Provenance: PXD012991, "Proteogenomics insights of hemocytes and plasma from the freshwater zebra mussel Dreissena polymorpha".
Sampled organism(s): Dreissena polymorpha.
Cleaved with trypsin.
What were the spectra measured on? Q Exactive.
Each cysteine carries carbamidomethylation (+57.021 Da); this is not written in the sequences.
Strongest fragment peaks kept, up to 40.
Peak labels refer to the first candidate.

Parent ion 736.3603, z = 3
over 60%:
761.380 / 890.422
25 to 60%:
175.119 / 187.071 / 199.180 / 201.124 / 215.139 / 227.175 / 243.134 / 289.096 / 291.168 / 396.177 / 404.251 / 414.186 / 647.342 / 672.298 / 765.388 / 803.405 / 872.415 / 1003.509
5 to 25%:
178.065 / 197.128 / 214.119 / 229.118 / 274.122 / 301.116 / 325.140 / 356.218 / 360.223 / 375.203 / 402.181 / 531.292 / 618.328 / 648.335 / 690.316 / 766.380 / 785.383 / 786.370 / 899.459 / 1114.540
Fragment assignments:
internal-GE: 187.071
internal-LL-CO: 199.180
a2: 215.139
internal-LL: 227.175
b2: 243.134
internal-LC: 274.122
internal-CQ: 289.096
y3: 291.168
internal-GEN: 301.116
internal-NFL: 375.203
internal-LCQ: 402.181
y4: 404.251
y7: 647.342
b6-H2O: 672.298
b6: 690.316
y8: 761.380
b7-H2O: 785.383
b7-NH3: 786.370
b7: 803.405
y9-H2O: 872.415
y9: 890.422
b8-NH3: 899.459
y10: 1003.509
y11-NH3: 1114.540
Sequence: EIGENFLLCQIENGGELGSK, 90%
Modified residues: only the fixed ones
Elemental formula: C94H151N25O34S
Calculated monoisotopic mass: 2206.0576 Da
Mass error: +0.7 ppm
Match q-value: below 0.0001
Protein: Pyruvate kinase (DPMN_181123, A0A9D4I507)
Position in protein: 239-258
Precursor neutral mass: 2206.059 Da
Residues whose order the peaks leave open: E1-I2, G3-F6, L8-Q10, G14-E16, G18-K20